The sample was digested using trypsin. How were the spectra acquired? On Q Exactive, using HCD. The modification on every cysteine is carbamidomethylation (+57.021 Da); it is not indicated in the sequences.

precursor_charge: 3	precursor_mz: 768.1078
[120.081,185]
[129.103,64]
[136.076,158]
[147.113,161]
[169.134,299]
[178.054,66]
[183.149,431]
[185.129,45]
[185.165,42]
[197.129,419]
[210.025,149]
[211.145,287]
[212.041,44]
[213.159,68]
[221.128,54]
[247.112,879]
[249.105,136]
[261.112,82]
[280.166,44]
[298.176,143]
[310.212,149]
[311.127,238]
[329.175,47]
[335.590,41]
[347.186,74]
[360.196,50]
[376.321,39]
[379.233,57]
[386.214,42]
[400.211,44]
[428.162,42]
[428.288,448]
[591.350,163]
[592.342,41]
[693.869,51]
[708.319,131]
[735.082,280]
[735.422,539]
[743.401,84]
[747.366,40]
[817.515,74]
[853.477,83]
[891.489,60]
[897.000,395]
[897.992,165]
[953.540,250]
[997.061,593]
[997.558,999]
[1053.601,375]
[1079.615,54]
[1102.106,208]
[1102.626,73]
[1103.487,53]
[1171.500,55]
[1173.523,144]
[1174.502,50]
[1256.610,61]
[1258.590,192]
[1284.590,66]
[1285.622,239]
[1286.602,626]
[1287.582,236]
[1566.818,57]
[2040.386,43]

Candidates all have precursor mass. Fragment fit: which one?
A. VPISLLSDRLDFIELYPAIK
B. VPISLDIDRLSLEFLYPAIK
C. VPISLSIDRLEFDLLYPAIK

Best fit: C
How many b and y ions match? 11 for A, 11 for B and 13 for C.

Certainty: 99%
Peak assignments: 120.081 -> immonium F, 129.103 -> y1-18, 136.076 -> immonium Y, 147.113 -> y1, 169.134 -> a2, 197.129 -> b2, 280.166 -> internal PIS-18, 298.176 -> internal PIS, 310.212 -> b3, 379.233 -> b4-18, 428.288 -> y4, 591.350 -> y5, 735.082 -> y19^3+, 735.422 -> y19^3+ 13C, 743.401 -> b13^2+, 817.515 -> y7, 853.477 -> y14^2+, 897.000 -> y15^2+, 953.540 -> y16^2+, 997.061 -> y17^2+, 997.558 -> y17^2+ 13C, 1053.601 -> y18^2+, 1079.615 -> y9